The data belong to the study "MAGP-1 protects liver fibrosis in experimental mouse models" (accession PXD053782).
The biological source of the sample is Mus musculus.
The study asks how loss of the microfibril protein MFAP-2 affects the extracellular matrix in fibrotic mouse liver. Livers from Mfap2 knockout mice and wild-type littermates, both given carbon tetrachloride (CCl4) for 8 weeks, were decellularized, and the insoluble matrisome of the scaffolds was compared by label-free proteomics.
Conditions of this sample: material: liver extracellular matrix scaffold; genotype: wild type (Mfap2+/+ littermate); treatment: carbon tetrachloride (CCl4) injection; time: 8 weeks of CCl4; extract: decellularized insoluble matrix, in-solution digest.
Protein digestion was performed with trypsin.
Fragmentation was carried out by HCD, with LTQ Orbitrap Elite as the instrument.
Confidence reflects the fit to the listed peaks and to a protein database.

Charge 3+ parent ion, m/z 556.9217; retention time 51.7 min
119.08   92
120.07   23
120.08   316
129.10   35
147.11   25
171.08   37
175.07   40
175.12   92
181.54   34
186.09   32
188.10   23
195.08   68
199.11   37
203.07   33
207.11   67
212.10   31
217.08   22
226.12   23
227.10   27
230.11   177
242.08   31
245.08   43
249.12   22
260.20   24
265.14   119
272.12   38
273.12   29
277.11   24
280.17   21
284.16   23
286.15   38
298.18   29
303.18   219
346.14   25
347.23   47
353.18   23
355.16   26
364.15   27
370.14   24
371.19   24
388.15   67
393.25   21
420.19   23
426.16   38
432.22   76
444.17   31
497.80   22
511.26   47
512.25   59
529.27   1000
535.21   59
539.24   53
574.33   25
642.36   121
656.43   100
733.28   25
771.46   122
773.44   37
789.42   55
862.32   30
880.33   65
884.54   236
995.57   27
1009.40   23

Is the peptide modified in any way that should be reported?
Modifications to report: none.

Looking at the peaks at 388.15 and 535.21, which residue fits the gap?
The separation is 147.06, consistent with phenylalanine (F) at residue mass 147.07.

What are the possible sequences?
#1 DSGQFTDEFLPEQR, high, 99%

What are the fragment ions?
- 120.08: immonium F
- 175.07: a2
- 175.12: y1
- 186.09: internal GQ
- 199.11: internal PE-CO
- 203.07: b2
- 217.08: internal TD
- 227.10: internal PE
- 242.08: b3-H2O
- 245.08: internal DE
- 249.12: internal FT
- 265.14: y4^2
- 273.12: internal SGQ
- 286.15: y2-NH3
- 303.18: y2
- 364.15: internal FTD
- 370.14: b4-H2O
- 388.15: b4
- 420.19: internal SGQF
- 432.22: y3
- 511.26: y4-H2O
- 512.25: y4-NH3
- 529.27: y4
- 535.21: b5
- 642.36: y5
- 733.28: b7-H2O
- 789.42: y6
- 862.32: b8-H2O
- 880.33: b8
Likely interfering peptide: TQIDVPLSLK, 2+, precursor 557.33. Ions: y1 147.11, b2 230.11, y2 260.20, y3 347.23, y6 656.43, y7 771.46, y8 884.54